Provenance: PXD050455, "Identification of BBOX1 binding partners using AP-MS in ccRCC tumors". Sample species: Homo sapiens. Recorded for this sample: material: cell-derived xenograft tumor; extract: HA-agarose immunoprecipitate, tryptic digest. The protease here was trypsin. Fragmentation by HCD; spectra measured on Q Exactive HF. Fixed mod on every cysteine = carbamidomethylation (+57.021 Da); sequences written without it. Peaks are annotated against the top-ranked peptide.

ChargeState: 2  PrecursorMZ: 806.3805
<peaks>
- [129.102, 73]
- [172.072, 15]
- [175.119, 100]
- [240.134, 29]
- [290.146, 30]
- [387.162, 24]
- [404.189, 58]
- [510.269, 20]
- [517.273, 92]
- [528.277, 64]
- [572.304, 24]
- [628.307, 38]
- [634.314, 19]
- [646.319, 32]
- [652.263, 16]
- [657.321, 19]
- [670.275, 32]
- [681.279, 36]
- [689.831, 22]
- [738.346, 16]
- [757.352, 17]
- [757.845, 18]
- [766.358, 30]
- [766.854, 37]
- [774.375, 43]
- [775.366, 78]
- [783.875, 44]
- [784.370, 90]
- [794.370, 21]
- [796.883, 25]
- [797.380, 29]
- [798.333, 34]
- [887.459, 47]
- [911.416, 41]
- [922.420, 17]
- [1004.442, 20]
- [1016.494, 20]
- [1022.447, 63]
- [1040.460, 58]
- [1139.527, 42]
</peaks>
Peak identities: y1 at 175.12 | y4 at 517.27 | y8-H2O at 1022.45 | y8 at 1040.46 | y3 at 404.19 | y9 at 1139.53 | y7 at 911.42 | y6 at 798.33 | y5 at 670.28 | y2 at 290.15 | prec-H2O++ at 797.38 | y3-NH3 at 387.16 | b5 at 572.30 | y11-H2O++ at 689.83 | y10++ at 634.31 | y5-H2O at 652.26
Peptide call: TNEKVELQELNDR plus an aluminium ion in place of three protons (+23.958 Da), site not determined
Confidence: 0.90
Neutral mass: 1610.746 Da